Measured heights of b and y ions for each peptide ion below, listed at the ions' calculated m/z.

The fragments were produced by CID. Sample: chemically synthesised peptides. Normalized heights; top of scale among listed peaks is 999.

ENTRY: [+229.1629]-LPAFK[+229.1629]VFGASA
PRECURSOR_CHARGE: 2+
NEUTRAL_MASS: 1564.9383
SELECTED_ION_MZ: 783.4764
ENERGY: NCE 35
1223.699: 999 = y10
343.254: 440 = b1
738.953: 370 = b10++
695.437: 310 = b9++
659.918: 300 = b8++
557.873: 230 = b6++
631.407: 180 = b7++
508.339: 90 = b5++
612.353: 70 = y10++
908.540: 60 = y7
1055.609: 50 = y8
658.413: 40 = b4
511.344: 30 = b3
1015.670: 30 = b5
1114.739: 30 = b6
1126.646: 20 = y9
440.307: 10 = b2
452.214: 10 = y5

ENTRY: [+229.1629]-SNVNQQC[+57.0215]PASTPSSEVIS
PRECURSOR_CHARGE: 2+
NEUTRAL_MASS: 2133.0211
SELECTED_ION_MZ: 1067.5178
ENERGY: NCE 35
1416.674: 999 = b11
900.474: 690 = b6
718.362: 618 = y7
1315.626: 527 = b10
1228.594: 490 = b9
1234.562: 400 = y12
819.409: 291 = y8
772.415: 218 = b5
906.441: 182 = y9
644.357: 164 = b4
530.314: 73 = b3
977.479: 54 = y10
1362.621: 54 = y13
431.245: 36 = b2
1074.531: 36 = y11
1600.759: 36 = b13
1604.722: 36 = y15
1157.557: 18 = b8

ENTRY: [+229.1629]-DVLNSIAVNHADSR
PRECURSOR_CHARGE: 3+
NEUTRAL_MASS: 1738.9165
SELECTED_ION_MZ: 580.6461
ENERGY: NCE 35
739.894: 999 = b12++
262.151: 696 = y2
699.317: 250 = y6
758.425: 196 = b5
869.422: 196 = y8
798.385: 143 = y7
646.862: 125 = b10++
435.215: 107 = y8++
448.215: 107 = y4
871.509: 107 = b6
557.350: 89 = b3
671.393: 89 = b4
942.546: 89 = b7
399.696: 71 = y7++
682.380: 71 = b11++
377.178: 54 = y3
491.757: 54 = y9++
535.273: 54 = y10++
293.141: 36 = y5++
350.162: 36 = y6++
444.266: 36 = b2
698.371: 36 = y13++
1041.614: 36 = b8
1155.657: 36 = b9
345.197: 18 = b1
648.836: 18 = y12++

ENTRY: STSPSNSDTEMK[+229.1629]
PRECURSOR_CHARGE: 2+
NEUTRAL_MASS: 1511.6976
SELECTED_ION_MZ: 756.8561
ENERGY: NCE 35
619.300: 999 = y9++
662.816: 480 = y10++
376.276: 120 = y1
507.316: 110 = y2
737.406: 110 = y4
852.433: 110 = y5
939.465: 110 = y6
636.359: 80 = y3
713.340: 40 = y11++
1053.508: 40 = y7
1237.593: 40 = y9
661.279: 30 = b7
1006.396: 30 = b10
1137.436: 30 = b11
1140.540: 30 = y8
527.258: 20 = y7++
570.774: 20 = y8++
574.247: 20 = b6
776.306: 20 = b8
877.353: 20 = b9

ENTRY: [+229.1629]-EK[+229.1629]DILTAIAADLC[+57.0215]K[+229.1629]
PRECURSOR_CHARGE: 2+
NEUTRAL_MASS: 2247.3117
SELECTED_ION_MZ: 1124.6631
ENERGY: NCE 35
831.498: 999 = b3
649.390: 929 = y3
1599.936: 899 = b11
1417.829: 699 = y11
906.492: 669 = y6
1057.666: 509 = b5
1229.751: 390 = b7
1090.613: 380 = y8
1304.745: 330 = y10
1342.835: 320 = b8
944.582: 310 = b4
1413.872: 310 = b9
1191.661: 290 = y9
835.455: 280 = y5
800.472: 240 = b11++
1019.576: 240 = y7
945.560: 200 = y13++
376.276: 150 = y1
764.417: 130 = y4
1484.909: 130 = b10
1713.020: 120 = b12
716.471: 110 = b2
536.306: 100 = y2
1158.714: 90 = b6
615.379: 70 = b7++
937.029: 70 = b13++
1532.856: 70 = y12
671.921: 60 = b8++
707.440: 50 = b9++
857.014: 50 = b12++
766.931: 40 = y12++
1890.113: 40 = y13
359.213: 30 = b1
596.334: 20 = y9++
652.876: 10 = y10++

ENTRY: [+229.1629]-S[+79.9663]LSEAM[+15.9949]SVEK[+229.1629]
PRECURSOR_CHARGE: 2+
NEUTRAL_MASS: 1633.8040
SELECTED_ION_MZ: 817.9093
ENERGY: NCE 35
376.276: 999 = y1
691.419: 460 = y4
909.491: 430 = y6
1125.566: 430 = y8
726.327: 390 = b4
505.318: 380 = y2
604.387: 330 = y3
797.364: 330 = b5
1259.543: 290 = b9
1038.534: 200 = y7
1238.650: 200 = y9
944.400: 180 = b6
397.169: 170 = b1
838.454: 150 = y5
1130.500: 140 = b8
1031.432: 130 = b7
510.253: 80 = b2
619.829: 70 = y9++
597.285: 60 = b3
563.287: 40 = y8++
455.249: 20 = y6++